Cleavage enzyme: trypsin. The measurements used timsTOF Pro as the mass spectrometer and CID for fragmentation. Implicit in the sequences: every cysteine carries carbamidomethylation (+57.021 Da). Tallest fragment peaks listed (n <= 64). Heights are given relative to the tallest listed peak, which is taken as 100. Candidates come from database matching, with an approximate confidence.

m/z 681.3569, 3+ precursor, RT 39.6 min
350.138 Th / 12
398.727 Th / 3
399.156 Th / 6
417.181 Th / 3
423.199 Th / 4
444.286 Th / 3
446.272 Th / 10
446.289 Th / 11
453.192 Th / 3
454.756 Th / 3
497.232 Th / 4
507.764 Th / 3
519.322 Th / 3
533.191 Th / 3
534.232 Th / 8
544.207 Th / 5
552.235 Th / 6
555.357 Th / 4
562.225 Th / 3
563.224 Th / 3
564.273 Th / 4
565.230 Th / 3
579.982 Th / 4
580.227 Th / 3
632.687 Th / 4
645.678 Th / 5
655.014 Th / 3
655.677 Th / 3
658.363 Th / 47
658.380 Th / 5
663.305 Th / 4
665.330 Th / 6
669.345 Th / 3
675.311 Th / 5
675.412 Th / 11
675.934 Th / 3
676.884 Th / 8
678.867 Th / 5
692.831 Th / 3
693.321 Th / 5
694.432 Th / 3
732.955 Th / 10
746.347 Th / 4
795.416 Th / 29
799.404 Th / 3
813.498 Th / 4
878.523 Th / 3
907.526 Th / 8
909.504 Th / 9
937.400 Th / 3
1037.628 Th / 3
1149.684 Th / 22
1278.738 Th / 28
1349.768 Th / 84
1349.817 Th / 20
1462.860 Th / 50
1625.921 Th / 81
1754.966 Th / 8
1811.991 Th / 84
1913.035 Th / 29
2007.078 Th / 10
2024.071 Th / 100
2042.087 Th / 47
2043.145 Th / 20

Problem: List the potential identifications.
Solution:
* ETGEYIAELKLHPDVTAR - 0.99

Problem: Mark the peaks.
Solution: 446.272 -> y4, 658.363 -> y6, 795.416 -> y7, 454.756 -> y8(2+), 1149.684 -> y10, 1278.738 -> y11, 1349.768 -> y12, 1462.860 -> y13, 1625.921 -> y14, 1754.966 -> y15, 1811.991 -> y16, 1913.035 -> y17, 580.227 -> b5, 693.321 -> b6, 399.156 -> b4-H2O, 562.225 -> b5-H2O, 675.311 -> b6-H2O, 746.347 -> b7-H2O, 552.235 -> a5, 2042.087 -> precursor, 350.138 -> GEY internal

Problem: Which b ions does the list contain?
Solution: b5 and b6.

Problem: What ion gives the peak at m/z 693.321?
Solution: Assignment for m/z 693.321: b6, i.e. the first 6 residues (ETGEYI), charge 1+.

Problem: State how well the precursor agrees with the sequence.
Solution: The computed m/z is 681.3566; the error is therefore +0.4 ppm.

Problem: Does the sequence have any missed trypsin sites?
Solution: The peptide has 1, after K10.